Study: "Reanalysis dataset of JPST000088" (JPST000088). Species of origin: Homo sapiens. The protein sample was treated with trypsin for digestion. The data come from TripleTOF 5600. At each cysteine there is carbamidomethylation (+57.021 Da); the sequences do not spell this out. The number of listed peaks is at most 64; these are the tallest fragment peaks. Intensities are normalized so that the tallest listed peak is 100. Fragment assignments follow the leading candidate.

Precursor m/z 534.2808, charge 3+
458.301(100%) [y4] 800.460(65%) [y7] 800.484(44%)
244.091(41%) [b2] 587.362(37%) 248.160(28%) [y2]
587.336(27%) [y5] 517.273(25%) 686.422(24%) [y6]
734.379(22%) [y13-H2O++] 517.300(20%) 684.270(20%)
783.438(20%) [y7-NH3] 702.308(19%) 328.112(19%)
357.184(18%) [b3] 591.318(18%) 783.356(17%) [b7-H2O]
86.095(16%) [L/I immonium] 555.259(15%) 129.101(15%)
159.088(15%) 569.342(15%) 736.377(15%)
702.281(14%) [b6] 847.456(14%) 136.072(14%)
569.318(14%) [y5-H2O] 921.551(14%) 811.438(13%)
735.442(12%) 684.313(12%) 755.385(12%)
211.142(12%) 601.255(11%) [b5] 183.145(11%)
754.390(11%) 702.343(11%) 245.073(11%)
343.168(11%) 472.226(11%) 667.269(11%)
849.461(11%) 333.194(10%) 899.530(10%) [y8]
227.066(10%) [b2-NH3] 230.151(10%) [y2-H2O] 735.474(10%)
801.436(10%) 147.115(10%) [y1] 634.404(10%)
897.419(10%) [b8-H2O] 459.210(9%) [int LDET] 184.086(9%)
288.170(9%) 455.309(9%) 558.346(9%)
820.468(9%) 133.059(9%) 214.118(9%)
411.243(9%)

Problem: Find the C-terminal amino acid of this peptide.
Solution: Lysine (K).

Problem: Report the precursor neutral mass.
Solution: From (m/z − 1.00728) × 3 we get 1599.821 Da.

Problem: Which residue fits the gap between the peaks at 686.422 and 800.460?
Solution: They sit 114.038 apart, and that matches asparagine (N) (residue mass 114.043).

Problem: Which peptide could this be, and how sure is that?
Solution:
#1 DQLDETVNVEPLTK [confident]